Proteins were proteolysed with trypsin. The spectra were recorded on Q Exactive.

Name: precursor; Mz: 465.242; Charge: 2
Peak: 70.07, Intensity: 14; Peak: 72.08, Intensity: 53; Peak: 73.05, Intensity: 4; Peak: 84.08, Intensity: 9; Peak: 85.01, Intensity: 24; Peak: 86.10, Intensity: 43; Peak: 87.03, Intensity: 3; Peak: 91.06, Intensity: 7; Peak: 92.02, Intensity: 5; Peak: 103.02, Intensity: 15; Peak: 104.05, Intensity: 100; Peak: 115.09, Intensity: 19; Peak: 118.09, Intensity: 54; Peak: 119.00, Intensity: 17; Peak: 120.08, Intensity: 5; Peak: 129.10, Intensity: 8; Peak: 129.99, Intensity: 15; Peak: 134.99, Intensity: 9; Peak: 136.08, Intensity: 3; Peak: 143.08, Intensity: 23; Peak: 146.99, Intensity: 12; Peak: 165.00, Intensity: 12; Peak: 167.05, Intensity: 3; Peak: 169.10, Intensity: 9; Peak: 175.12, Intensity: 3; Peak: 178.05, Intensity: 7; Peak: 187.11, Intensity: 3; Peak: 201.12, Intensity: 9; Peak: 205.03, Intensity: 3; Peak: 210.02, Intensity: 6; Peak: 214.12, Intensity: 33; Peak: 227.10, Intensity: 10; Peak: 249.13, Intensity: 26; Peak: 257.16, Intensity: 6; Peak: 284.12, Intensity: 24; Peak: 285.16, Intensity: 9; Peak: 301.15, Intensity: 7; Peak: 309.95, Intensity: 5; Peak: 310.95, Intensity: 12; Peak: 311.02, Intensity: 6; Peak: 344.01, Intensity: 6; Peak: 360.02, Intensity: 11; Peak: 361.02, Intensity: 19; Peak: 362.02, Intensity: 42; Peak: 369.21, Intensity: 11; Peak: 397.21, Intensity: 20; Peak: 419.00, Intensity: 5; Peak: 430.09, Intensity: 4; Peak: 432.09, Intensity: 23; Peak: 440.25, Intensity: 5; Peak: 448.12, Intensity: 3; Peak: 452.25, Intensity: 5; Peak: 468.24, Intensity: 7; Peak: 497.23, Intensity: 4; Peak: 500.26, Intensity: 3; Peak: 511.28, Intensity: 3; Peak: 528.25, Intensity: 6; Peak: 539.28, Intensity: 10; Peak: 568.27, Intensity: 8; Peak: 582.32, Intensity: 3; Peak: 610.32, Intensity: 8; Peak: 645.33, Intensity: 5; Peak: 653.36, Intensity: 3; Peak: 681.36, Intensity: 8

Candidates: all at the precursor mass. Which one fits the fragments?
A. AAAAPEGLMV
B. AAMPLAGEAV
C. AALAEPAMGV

Option A. In terms of matched b and y ions, the counts are 7 for A, 2 for B and 2 for C.

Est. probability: 99%
What each peak is: Imm-P 70.07; Imm-V 72.08; Imm-L/I 86.10; Imm-M 104.05; a2 115.09; y1 118.09; b2 143.08; int AP 169.10; b3 214.12; int PE 227.10; y2 249.13; a4 257.16; int PEG 284.12; b4 285.16; int PEGL 397.21; int PEGLM 528.25; b7 568.27; y6 645.33